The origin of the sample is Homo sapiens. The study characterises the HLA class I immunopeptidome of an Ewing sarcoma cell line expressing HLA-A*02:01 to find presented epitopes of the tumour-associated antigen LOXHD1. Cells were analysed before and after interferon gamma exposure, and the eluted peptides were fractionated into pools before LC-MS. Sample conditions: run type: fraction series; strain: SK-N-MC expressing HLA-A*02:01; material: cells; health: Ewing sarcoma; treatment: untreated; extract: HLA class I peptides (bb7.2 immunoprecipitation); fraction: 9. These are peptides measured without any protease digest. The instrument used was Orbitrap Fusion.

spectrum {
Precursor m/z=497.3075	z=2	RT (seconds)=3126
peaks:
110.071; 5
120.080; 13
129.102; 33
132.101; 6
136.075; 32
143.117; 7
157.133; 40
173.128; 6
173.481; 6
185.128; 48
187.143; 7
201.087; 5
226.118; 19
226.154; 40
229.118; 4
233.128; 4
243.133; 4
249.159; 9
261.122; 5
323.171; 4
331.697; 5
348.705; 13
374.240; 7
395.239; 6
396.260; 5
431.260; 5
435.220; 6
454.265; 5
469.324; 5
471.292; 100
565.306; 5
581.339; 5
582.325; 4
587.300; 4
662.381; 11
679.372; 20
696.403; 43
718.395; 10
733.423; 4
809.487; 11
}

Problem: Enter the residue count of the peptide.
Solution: The peptide has 9 residues.

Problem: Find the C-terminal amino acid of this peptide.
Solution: Leucine or isoleucine (L/I)

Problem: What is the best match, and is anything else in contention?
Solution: ALLPQPKNL
Posterior probability: 99%

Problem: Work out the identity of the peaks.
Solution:
132.101	y1
157.133	a2
185.128	b2
226.118	internal PQ
226.154	internal PK
229.118	y2-NH3
323.171	internal PQP
348.705	y6 2+
374.240	y3
454.265	y4-NH3
471.292	y4
565.306	internal PQPKN
582.325	y5-NH3
679.372	y6-NH3
696.403	y6
809.487	y7

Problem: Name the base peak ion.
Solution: The m/z 471.292 peak is y4, meaning the last 4 residues (PKNL), charge 1+.

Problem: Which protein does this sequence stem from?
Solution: Proline-rich protein PRCC (PRCC, Q92733), residues 182 to 190.

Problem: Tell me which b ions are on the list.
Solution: b2.

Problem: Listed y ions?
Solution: y1, y3, y4, y6 and y7.